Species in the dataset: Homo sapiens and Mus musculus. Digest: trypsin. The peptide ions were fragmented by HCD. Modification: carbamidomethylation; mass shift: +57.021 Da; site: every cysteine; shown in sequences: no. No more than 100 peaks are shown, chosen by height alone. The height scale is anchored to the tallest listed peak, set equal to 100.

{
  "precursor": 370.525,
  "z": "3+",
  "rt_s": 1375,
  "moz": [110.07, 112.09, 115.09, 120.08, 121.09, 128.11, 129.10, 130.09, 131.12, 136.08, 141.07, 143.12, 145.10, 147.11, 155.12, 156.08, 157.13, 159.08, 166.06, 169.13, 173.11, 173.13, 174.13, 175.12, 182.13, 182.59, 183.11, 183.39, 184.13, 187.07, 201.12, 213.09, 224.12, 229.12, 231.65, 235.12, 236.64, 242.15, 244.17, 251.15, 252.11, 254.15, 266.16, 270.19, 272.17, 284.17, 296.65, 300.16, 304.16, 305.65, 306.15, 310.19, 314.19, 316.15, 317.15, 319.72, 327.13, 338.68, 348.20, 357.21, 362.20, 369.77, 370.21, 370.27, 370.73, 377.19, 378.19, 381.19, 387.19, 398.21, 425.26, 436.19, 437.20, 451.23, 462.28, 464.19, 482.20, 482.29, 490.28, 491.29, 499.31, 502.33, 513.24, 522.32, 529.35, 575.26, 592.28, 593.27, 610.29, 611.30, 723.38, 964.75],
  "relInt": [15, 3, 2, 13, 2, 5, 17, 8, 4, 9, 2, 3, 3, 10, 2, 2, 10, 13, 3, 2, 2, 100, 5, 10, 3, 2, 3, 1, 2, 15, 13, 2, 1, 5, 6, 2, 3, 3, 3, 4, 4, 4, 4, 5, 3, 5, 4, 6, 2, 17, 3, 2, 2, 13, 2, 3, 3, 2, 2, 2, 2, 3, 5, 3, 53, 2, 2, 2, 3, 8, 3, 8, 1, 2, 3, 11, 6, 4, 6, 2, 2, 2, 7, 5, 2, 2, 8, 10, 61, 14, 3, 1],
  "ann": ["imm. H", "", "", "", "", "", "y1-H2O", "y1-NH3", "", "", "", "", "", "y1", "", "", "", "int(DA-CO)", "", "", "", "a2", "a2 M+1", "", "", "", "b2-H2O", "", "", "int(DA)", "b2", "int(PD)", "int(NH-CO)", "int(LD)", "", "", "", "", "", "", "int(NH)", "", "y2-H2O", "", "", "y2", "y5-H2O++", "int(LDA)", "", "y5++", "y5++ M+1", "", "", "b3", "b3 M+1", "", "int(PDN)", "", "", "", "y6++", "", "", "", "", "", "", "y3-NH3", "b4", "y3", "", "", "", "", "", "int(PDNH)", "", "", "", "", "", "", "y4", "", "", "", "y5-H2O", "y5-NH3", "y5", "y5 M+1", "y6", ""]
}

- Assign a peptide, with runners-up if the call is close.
  * SLDAIPDNHK [99%]

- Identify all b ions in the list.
  b2, b3 and b4.

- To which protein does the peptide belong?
  F-actin-capping protein subunit beta (Capzb, P47757, Mus musculus), residues 245 to 254.

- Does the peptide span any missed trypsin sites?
  None were missed.